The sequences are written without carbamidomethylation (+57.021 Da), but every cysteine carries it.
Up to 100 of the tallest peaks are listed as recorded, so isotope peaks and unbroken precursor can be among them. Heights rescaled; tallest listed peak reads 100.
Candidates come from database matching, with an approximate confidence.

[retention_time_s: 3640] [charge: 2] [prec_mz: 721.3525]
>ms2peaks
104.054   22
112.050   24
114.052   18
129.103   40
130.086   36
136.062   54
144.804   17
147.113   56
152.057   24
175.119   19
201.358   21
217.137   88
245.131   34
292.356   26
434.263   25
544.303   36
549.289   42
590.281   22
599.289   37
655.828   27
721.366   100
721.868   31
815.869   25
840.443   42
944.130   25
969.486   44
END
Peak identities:
147.113: y1
434.263: y4
549.289: y5
840.443: y7
969.486: y8
599.289: y10++
655.828: y11++
245.131: b2
129.103: y1-H2O
130.086: y1-NH3
590.281: y10-H2O++
217.137: a2
104.054: immonium M
Suggested sequence: MLNNEYKN[+0.9840]SSLK [98%]
Molecular formula: C61H100N16O22S
Explained intensity: 55%
Bond coverage: 7 of 11
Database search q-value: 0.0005
Protein's organism: Staphylococcus aureus
Observed mass: 1440.690 Da
Order not shown by the fragments: Y6-K7, S9-L11

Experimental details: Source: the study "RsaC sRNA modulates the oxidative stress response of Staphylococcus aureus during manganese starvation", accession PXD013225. Organism of origin: Staphylococcus aureus. For digestion, trypsin was used.